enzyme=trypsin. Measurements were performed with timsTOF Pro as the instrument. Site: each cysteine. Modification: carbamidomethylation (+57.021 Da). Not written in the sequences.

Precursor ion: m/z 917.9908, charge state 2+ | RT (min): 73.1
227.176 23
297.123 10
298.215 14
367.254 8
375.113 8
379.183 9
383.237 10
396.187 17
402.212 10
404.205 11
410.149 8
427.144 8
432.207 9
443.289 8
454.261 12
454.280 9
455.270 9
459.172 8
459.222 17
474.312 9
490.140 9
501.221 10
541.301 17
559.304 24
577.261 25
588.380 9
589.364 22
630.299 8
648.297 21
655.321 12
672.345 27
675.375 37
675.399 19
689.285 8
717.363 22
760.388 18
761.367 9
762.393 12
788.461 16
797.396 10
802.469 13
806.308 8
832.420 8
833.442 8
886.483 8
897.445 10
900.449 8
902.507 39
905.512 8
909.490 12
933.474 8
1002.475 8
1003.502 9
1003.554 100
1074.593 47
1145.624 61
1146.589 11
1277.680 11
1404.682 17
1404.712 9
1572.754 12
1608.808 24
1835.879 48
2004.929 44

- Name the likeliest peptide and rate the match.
  LIASSSMAATNLSNSLVR
P(correct): 99%
Competing matches: nothing close

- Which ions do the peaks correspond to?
  227.176 [b2], 298.215 [b3], 454.261 [b5-H2O], 474.312 [y4], 541.301 [b6-H2O], 559.304 [b6], 672.345 [b7-H2O], 675.375 [y6], 717.363 [y14-NH3²⁺], 760.388 [y15-H2O²⁺], 788.461 [y7], 832.420 [b9], 902.507 [y8], 909.490 [parent-NH3²⁺], 933.474 [b10], 1003.554 [y9], 1074.593 [y10], 1145.624 [y11], 1608.808 [y16]

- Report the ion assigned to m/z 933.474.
  m/z 933.474 corresponds to b10, i.e. the first 10 residues (LIASSSMAAT), charge 1+.